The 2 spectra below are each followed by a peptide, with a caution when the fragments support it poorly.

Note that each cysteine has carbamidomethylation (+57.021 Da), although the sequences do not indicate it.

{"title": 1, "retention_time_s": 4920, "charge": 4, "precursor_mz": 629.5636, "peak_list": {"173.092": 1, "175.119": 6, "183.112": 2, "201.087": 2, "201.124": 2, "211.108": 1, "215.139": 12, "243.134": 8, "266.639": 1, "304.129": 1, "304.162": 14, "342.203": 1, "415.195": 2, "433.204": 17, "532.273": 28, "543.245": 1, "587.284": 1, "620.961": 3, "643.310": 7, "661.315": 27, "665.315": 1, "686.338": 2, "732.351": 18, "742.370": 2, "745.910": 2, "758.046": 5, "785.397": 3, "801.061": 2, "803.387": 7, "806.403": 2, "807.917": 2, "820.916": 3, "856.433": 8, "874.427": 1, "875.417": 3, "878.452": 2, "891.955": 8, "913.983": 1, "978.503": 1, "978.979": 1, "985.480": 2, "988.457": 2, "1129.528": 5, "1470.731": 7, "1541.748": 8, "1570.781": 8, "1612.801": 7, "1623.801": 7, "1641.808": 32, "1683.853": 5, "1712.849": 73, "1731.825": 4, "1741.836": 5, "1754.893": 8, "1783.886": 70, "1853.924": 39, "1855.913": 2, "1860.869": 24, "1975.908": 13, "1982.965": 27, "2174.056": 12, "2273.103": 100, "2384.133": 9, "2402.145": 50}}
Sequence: LEVVVNERREEESAAAAEVEER selected as M+1 (80%) or LEVVVN[+0.9840]ERREEESAAAAEVEER (10%)
Deamidation and a 13C precursor both add about 1 Da.
Peak labels (top candidate): 175.12 (y1); 215.14 (a2); 243.13 (b2); 266.64 (y4^2); 304.16 (y2); 342.20 (b3); 415.20 (y3-H2O); 433.20 (y3); 532.27 (y4); 620.96 (y16^3); 643.31 (y5-H2O); 661.32 (y5); 732.35 (y6); 758.05 (y20^3); 785.40 (b13^2); 801.06 (y21^3); 803.39 (y7); 820.92 (b14^2); 856.43 (b15^2); 874.43 (y8); 891.96 (b16^2); 1623.80 (b14-NH3); 1731.83 (y15); 1853.92 (b17); 1860.87 (y16); 1982.97 (b18); 2384.13 (y21-NH3)

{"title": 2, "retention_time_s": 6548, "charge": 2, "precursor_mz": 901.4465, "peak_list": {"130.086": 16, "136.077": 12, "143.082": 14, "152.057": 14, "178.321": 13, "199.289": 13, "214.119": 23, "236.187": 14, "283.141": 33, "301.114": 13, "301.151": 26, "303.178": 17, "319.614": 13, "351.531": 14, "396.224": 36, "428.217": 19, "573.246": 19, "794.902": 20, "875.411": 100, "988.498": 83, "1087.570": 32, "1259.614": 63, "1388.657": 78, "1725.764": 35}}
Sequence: [+43.0058]-VASLEGDVLGSYQHGAR (80%)
Peak labels: 136.08 (Imm-Y); 143.08 (b1); 214.12 (b2); 283.14 (b3-H2O); 301.15 (b3); 303.18 (y3); 396.22 (b4-H2O); 875.41 (y8); 988.50 (y9); 1087.57 (y10); 1259.61 (y12); 1388.66 (y13)

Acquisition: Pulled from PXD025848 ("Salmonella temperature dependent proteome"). The material is from Salmonella enterica subsp. enterica serovar Typhimurium str. 14028S. The study examines how Salmonella Typhimurium adapts its proteome to growth outside the host, combining nutrient-rich (LB) or minimal (PCN) medium with growth temperatures from 8 °C to 37 °C. Whole-cell lysates of wild-type cultures at late-log phase were analysed by label-free quantification, with three biological replicates per condition. Each lower temperature was compared with 37 °C in the same medium. Experimental condition: strain: 14028s (NCTC 12023); genotype: wild type; material: whole cell lysate; treatment: growth temperature 20 °C; medium: LB medium. The proteins were cleaved with trypsin. Source instrument: Q Exactive.